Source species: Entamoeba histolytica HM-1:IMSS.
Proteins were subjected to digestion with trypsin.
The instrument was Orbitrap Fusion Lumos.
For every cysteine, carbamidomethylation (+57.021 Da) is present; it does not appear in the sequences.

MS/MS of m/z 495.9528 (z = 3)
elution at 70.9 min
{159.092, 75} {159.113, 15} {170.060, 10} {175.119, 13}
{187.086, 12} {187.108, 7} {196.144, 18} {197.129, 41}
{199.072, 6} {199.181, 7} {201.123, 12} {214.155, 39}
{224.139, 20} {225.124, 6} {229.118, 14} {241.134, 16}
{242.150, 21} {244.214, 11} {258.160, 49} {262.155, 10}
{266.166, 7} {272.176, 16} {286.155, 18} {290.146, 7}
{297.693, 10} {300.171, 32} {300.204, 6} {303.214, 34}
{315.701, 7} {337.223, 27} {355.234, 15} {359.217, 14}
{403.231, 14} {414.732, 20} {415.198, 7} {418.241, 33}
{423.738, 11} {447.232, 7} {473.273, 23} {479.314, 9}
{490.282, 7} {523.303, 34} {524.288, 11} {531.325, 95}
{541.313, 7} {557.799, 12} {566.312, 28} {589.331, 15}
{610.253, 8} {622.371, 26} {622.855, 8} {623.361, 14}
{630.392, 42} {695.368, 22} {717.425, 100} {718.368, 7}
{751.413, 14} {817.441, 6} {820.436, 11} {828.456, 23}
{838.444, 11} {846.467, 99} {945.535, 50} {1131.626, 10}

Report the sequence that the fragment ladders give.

The precursor, m/z 495.9528 with charge state 3+, has neutral mass 1484.837 Da.

The y series is read from the C-terminus and starts from water plus a proton (19.018):
y2 303.214: +284.196 = a gap that could be K + R
y3 418.241: +115.027 = D
y4 531.325: +113.084 = L/I
y5 630.392: +99.067 = V
y6 717.425: +87.033 = S
y7 846.467: +129.042 = E
y8 945.535: +99.068 = V
y9 1131.626: +186.091 = W
Intact peptide (MH+) less the final y ion: 354.22 = a gap of unknown composition

b ions in order from the N-terminus, measured from a proton (1.007):
b2 242.150: +241.143 = a gap that could be L/I + Q
b3 355.234: +113.084 = L/I
b4 541.313: +186.079 = W

From these steps alone: [gap 241.143]LWVESVLD[gap 284.196]. Mass does not tell L from I, so L stands for either.

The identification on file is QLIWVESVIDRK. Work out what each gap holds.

QL weighs 241.143, for the gap of 241.143.
RK weighs 284.196, for the gap of 284.196.
Its calculated mass is 1484.835 Da, and the precursor gives 1484.837.

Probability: 99%
Peak identities:
* 159.092 = immonium W
* 159.113 = internal-SV-CO
* 187.108 = internal-SV
* 201.123 = internal-VE-CO
* 214.155 = a(2)
* 224.139 = b(2)-H2O
* 225.124 = b(2)-NH3
* 229.118 = internal-VE
* 242.150 = b(2)
* 258.160 = internal-WV-CO
* 266.166 = y(4)^2+
* 272.176 = internal-IW-CO
* 286.155 = internal-WV
* 300.171 = internal-IW
* 303.214 = y(2)
* 315.701 = y(5)^2+
* 337.223 = b(3)-H2O
* 355.234 = b(3)
* 359.217 = y(6)^2+
* 414.732 = y(7)-H2O^2+
* 415.198 = internal-WVE
* 418.241 = y(3)
* 423.738 = y(7)^2+
* 473.273 = y(8)^2+
* 490.282 = p-NH3^3+
* 523.303 = b(4)-H2O
* 524.288 = b(4)-NH3
* 531.325 = y(4)
* 541.313 = b(4)
* 557.799 = y(9)-NH3^2+
* 566.312 = y(9)^2+
* 622.371 = b(5)-H2O
* 622.855 = y(10)^2+
* 623.361 = b(5)-NH3
* 630.392 = y(5)
* 717.425 = y(6)
* 751.413 = b(6)-H2O
* 828.456 = y(7)-H2O
* 838.444 = b(7)-H2O
* 846.467 = y(7)
* 945.535 = y(8)
* 1131.626 = y(9)